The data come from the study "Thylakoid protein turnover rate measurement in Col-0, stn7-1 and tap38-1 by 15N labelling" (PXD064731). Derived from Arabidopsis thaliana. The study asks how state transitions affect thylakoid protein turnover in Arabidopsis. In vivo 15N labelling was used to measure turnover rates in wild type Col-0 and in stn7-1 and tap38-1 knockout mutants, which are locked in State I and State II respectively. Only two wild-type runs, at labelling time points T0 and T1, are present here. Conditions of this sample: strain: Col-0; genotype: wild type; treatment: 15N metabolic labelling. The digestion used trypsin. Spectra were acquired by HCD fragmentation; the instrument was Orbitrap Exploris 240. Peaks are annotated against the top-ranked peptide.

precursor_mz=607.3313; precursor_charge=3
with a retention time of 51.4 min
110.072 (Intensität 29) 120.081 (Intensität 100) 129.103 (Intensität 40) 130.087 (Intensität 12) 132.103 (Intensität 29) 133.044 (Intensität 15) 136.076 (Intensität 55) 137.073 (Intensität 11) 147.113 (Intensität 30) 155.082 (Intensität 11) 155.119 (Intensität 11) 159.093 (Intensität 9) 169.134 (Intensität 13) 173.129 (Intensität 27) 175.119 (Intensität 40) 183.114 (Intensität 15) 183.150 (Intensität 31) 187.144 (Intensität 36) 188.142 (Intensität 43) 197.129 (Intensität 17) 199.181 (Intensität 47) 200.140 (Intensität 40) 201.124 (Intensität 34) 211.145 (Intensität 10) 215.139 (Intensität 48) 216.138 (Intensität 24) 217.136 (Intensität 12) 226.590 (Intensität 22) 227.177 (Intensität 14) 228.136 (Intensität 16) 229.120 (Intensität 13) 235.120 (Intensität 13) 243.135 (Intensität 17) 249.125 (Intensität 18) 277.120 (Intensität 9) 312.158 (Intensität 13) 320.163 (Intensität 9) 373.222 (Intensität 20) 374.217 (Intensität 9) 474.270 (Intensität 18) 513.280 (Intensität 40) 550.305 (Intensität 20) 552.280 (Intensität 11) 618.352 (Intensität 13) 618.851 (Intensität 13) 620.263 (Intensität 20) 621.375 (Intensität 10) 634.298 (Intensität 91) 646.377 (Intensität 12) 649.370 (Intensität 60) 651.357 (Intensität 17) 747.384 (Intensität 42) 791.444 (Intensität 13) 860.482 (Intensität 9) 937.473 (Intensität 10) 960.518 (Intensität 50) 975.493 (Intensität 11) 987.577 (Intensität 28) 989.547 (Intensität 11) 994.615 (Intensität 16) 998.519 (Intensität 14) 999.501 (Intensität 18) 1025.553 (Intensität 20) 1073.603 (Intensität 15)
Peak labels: 175.119 = y1 +R; 373.222 = y3 +PT; 474.270 = y4 +T; 634.298 = y5 +C[Carbamidomethyl]; 747.384 = y6 +I; 860.482 = y7 +I; 975.493 = y8 +D; 550.305 = b5; 649.370 = b6 +V; 960.518 = b9 +PVD; 1073.603 = b10 +I; 229.120 = y4-NH3^2+; 621.375 = a6; 312.158 = internal-DVP; 110.072 = Imm-H; 133.044 = Imm-C(cam)
ID: LAIHDVPVDIIC[Carbamidomethyl]TPTR
Chance of being right: 99%
Theoretical neutral mass: 1818.9662 Da; Error: +3.2 ppm; Intensity explained: 30%; Bonds covered: 9 of 15; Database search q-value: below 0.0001; Precursor neutral mass: 1818.972 Da; Residues the ladder does not order: L1-D5, P7-V8, P14-T15